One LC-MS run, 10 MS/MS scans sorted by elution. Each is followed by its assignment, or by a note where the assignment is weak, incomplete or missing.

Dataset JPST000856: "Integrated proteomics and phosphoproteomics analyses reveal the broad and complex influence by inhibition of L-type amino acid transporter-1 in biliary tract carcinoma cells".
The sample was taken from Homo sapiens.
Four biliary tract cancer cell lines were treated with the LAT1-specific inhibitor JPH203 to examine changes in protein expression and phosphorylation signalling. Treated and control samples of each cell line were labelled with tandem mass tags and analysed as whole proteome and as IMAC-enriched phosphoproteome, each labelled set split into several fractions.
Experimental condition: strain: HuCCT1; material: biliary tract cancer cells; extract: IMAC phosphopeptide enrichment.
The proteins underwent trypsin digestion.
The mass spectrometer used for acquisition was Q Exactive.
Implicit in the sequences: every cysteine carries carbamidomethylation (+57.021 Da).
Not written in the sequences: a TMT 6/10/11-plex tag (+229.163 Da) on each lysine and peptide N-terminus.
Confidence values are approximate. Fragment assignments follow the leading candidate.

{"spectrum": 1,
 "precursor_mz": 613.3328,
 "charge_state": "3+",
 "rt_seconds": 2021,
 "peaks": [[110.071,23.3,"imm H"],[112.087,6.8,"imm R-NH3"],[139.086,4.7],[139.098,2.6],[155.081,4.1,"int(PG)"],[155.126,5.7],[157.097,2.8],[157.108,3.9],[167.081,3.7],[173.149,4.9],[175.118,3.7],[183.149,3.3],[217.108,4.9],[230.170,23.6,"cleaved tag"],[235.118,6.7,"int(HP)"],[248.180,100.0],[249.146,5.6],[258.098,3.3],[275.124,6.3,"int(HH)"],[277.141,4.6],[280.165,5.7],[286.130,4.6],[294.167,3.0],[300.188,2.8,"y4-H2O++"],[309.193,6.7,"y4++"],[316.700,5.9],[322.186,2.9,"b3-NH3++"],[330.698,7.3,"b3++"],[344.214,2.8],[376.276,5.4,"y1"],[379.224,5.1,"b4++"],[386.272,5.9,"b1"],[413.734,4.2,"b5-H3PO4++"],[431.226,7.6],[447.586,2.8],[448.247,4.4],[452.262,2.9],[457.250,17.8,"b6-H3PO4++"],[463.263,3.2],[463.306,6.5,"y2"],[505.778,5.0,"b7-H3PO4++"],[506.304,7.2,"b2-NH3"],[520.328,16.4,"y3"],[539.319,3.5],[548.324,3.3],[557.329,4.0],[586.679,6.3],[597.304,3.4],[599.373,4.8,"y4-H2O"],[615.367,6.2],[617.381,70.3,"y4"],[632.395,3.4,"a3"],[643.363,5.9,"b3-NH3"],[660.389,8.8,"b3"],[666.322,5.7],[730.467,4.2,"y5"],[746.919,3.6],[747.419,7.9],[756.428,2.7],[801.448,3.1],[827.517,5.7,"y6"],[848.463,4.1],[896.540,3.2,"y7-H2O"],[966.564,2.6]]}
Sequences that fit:
1. RHHPS(ph)SPLPGSK, 65%
2. RHHPSS(ph)PLPGSK, 35%
Localization is not certain.

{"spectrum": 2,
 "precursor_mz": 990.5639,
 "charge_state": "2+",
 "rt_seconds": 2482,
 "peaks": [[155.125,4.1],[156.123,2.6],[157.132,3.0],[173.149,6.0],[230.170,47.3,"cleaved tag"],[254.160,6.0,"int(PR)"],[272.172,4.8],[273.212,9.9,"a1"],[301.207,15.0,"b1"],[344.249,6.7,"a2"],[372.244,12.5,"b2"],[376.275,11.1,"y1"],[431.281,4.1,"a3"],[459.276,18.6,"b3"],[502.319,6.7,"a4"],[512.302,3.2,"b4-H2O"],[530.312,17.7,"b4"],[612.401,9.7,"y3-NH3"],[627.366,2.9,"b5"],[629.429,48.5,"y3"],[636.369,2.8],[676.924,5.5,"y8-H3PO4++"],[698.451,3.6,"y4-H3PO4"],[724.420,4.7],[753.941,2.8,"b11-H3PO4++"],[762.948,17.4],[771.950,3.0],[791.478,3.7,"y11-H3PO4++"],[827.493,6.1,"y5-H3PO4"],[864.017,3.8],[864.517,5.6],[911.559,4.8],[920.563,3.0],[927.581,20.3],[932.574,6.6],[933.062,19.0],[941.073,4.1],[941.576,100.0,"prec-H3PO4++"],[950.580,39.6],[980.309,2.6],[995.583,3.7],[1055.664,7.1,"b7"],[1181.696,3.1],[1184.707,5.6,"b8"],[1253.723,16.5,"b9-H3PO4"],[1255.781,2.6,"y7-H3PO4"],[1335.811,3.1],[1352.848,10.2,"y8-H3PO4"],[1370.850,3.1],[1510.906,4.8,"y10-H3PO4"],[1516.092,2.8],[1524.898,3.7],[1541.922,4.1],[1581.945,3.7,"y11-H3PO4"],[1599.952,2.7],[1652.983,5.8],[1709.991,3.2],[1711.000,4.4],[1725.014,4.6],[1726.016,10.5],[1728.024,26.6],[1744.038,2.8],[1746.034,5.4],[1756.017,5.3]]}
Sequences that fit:
1. AASAPAKES(ph)PRK, 99%
Explained intensity: 61%; Backbone bonds with an ion: 9 of 11; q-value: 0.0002

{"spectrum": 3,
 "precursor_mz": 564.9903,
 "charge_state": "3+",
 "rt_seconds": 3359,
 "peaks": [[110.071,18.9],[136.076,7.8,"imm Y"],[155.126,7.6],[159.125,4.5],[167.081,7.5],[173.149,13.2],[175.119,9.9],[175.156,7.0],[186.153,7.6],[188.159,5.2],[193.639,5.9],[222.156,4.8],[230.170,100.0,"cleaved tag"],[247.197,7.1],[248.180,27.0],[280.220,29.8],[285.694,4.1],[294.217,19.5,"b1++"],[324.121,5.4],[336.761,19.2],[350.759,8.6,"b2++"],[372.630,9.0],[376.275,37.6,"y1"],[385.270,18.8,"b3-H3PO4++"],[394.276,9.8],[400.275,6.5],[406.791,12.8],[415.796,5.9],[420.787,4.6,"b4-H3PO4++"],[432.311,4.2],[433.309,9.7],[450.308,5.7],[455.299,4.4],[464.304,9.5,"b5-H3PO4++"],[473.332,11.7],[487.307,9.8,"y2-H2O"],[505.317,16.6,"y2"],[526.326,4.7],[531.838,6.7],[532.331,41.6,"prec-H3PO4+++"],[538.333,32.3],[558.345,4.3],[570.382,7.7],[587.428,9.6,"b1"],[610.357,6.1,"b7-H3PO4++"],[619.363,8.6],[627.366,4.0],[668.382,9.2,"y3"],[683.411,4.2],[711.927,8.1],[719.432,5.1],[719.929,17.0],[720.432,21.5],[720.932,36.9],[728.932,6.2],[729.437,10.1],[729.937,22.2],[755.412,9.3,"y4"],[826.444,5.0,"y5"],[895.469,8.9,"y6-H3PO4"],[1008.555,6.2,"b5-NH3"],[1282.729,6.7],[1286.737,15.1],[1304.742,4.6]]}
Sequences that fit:
1. KLS(ph)ASYEK, 99%
Explained intensity: 40%; Backbone bonds with an ion: 7 of 7

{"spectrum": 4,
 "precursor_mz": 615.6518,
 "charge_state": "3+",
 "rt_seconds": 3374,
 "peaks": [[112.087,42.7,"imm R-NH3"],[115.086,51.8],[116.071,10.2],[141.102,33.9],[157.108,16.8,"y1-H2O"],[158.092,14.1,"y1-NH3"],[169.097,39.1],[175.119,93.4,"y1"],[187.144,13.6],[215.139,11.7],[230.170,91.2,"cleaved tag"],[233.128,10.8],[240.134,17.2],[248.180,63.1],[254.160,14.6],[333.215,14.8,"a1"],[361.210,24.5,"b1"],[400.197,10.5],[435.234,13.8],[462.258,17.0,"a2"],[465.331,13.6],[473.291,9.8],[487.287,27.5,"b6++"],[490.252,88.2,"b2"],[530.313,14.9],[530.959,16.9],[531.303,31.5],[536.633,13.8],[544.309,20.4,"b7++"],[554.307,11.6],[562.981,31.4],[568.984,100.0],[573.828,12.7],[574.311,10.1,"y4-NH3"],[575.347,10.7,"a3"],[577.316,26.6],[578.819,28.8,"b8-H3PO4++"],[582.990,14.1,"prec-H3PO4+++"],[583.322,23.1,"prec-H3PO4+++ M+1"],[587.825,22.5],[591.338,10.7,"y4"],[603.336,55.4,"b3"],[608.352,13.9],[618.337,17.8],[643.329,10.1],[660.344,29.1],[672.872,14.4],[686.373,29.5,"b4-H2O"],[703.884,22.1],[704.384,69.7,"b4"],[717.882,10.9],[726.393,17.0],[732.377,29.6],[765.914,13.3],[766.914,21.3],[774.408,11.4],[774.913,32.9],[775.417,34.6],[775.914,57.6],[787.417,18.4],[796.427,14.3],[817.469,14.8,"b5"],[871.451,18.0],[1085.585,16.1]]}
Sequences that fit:
1. MEITIRNS(ph)PYRR, 99%
Explained intensity: 42%; Backbone bonds with an ion: 9 of 11

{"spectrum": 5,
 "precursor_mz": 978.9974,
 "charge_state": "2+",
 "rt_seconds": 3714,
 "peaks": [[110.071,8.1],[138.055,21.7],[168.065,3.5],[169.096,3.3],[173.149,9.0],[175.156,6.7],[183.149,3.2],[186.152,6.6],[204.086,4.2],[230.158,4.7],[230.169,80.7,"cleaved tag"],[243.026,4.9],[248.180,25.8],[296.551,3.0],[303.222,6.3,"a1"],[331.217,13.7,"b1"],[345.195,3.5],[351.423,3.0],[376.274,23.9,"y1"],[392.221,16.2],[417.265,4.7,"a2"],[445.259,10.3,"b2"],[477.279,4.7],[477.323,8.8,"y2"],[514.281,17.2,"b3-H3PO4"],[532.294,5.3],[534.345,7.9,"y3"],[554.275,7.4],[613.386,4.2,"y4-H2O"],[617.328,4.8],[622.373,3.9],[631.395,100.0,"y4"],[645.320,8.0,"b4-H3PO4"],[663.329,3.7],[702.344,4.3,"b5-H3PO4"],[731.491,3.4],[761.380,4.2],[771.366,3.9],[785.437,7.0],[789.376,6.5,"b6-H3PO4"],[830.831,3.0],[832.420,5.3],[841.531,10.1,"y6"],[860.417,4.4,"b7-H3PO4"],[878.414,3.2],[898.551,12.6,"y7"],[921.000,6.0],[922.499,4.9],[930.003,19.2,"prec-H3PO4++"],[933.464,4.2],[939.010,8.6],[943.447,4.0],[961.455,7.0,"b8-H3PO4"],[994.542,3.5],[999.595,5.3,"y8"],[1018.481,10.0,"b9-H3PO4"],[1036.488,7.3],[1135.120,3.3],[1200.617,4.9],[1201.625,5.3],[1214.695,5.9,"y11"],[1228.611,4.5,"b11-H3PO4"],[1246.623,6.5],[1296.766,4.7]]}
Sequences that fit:
1. TNS(ph)MGSATGPLPGTK, 65%
2. TNSMGS(ph)ATGPLPGTK, 30%
Localization is not certain.

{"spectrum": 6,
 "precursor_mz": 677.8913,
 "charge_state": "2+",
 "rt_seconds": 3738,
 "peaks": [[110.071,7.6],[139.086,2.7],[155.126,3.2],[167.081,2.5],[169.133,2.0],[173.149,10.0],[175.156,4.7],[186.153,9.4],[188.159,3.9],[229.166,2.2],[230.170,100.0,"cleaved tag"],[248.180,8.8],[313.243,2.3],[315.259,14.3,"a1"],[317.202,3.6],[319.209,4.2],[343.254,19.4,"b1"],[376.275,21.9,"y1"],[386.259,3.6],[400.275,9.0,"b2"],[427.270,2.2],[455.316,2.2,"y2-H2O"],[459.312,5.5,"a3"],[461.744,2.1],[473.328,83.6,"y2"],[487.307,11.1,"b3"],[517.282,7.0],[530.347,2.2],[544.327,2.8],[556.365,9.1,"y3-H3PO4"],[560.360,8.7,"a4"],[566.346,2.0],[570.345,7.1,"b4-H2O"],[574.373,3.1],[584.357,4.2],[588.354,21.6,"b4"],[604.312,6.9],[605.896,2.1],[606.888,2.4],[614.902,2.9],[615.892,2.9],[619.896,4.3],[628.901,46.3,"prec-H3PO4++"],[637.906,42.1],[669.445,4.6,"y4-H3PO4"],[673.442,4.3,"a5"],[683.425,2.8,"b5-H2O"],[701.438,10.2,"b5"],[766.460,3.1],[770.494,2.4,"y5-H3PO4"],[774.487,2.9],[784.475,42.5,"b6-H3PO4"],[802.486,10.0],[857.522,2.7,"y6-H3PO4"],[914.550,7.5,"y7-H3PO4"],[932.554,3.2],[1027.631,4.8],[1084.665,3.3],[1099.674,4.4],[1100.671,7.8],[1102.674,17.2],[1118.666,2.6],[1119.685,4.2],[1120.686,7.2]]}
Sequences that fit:
1. LGSTLT(ph)PK, 99%
Explained intensity: 65%; Backbone bonds with an ion: 7 of 7; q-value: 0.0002

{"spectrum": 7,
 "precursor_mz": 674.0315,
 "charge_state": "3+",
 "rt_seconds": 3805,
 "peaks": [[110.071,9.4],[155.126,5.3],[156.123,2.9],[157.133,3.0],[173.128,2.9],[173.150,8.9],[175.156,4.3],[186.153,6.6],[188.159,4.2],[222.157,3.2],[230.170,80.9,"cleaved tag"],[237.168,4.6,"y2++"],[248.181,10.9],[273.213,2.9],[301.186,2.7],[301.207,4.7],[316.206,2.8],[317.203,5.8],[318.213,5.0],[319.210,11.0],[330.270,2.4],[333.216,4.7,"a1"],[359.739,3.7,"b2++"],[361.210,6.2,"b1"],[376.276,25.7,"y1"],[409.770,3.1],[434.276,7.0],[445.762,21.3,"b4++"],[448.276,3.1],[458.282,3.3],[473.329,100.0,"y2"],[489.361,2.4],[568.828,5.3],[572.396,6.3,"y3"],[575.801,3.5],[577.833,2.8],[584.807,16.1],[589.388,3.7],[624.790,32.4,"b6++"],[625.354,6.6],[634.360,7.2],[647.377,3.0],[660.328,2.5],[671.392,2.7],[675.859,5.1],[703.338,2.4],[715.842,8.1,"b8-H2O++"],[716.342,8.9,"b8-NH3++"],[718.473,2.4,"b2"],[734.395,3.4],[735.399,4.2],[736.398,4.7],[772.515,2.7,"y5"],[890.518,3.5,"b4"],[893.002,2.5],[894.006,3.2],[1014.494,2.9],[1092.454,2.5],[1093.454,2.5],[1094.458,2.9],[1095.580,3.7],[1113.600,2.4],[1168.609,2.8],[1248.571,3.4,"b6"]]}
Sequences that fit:
1. MKGDY(ph)DVTVPK, 55%
2. MKGDYDVT(ph)VPK, 40%
Localization is not certain.

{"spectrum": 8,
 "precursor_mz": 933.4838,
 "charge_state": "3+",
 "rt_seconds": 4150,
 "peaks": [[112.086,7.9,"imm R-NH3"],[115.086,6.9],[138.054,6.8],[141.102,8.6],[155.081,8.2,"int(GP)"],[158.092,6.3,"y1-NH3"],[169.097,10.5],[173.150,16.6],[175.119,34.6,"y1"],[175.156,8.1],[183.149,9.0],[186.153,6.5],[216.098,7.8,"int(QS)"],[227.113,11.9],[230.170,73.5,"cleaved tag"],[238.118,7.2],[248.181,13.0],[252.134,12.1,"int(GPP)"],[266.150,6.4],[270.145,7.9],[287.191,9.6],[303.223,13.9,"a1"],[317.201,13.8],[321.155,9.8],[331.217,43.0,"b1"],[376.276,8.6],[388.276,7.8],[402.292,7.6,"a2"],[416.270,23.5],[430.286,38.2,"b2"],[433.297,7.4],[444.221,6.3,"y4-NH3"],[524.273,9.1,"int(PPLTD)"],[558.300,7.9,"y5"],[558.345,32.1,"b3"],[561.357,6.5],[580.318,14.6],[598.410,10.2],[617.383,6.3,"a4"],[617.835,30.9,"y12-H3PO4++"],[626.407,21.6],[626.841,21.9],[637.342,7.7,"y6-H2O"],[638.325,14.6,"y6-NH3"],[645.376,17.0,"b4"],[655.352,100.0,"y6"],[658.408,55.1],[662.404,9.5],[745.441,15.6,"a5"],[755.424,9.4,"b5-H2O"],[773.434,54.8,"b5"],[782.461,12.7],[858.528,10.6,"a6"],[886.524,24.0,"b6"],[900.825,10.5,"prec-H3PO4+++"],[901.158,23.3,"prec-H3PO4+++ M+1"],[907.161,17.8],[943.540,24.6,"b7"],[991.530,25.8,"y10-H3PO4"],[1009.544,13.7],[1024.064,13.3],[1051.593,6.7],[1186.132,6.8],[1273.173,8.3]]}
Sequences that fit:
1. TVQSQIGPPLTDSRPLGS(ph)PPNATR, 50%
2. TVQSQIGPPLTDS(ph)RPLGSPPNATR, 30%
3. TVQSQIGPPLT(ph)DSRPLGSPPNATR, 15%
Localization is not certain.

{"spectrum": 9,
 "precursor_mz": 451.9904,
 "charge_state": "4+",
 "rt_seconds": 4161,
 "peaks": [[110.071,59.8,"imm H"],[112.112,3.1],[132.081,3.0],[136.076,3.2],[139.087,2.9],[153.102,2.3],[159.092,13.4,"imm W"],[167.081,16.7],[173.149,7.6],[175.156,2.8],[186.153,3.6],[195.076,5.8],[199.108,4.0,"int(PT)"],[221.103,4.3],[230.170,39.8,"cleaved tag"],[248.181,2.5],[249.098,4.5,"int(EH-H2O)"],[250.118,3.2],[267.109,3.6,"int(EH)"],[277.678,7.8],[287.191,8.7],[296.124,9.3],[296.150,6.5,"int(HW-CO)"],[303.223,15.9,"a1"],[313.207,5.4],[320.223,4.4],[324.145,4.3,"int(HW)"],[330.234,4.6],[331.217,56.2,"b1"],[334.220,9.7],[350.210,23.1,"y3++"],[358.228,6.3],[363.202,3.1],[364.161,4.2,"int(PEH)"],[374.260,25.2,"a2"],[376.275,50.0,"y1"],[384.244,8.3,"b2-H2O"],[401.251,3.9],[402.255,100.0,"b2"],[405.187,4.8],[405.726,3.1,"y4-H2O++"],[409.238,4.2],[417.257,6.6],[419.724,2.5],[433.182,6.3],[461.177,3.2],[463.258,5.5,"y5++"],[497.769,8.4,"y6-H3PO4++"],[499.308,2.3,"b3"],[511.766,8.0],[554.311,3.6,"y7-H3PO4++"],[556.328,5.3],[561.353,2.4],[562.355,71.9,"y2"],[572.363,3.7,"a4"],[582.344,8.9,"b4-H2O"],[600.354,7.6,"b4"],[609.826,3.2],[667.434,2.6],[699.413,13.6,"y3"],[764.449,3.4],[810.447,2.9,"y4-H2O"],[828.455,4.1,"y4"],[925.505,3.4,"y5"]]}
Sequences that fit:
1. TAPTLS(ph)PEHWK, 99%
Explained intensity: 76%; Backbone bonds with an ion: 9 of 10; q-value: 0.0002

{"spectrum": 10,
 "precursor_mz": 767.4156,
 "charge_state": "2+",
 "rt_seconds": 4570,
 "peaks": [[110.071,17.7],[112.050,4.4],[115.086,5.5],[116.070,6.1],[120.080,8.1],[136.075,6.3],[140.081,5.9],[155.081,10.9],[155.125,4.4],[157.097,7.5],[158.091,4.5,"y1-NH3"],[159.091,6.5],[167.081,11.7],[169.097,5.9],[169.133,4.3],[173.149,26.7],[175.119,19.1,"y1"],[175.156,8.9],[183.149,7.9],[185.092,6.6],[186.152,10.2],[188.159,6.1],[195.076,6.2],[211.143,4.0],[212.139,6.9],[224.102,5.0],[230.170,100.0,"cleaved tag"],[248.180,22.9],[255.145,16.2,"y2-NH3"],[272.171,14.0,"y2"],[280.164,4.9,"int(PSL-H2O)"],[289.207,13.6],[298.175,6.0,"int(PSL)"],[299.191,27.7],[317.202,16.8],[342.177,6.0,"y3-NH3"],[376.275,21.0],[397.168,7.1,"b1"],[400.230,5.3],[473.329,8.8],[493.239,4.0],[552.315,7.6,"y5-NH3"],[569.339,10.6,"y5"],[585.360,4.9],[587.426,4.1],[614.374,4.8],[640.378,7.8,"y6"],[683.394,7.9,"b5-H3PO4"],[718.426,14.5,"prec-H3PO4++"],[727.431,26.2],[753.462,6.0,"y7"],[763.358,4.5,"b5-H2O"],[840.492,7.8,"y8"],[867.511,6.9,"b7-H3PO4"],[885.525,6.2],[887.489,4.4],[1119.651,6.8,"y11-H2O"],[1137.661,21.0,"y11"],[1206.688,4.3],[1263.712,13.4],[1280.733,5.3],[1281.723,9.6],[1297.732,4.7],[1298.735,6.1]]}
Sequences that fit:
1. S(ph)PSLSLAPLSPR, 98%
Explained intensity: 41%; Backbone bonds with an ion: 7 of 11; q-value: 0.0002